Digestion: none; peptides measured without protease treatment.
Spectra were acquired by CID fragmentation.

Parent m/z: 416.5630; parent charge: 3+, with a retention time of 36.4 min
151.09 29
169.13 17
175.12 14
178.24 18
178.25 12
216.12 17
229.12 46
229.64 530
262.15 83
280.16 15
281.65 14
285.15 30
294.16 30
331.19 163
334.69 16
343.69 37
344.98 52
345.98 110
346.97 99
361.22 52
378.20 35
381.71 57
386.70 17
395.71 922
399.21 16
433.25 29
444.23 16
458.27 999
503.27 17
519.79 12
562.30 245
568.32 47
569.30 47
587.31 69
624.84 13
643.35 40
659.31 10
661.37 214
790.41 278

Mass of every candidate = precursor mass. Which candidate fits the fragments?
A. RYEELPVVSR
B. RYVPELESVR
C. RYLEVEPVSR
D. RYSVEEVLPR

It is C, RYLEVEPVSR. How many b and y ions does each candidate match? 4 for A, 3 for B, 16 for C and 1 for D.

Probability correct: 0.99
Peak annotations: 175.12 -> y1, 229.12 -> internal-EV, 229.64 -> y4++, 262.15 -> y2, 281.65 -> b4++, 285.15 -> y5-H2O++, 294.16 -> y5++, 331.19 -> b5++, 334.69 -> y6-H2O++, 343.69 -> y6++, 361.22 -> y3, 386.70 -> b6-H2O++, 395.71 -> b6++, 399.21 -> y7-H2O++, 433.25 -> b3, 444.23 -> b7++, 458.27 -> y4, 562.30 -> b4, 569.30 -> y5-H2O, 587.31 -> y5, 643.35 -> b5-H2O, 661.37 -> b5, 790.41 -> b6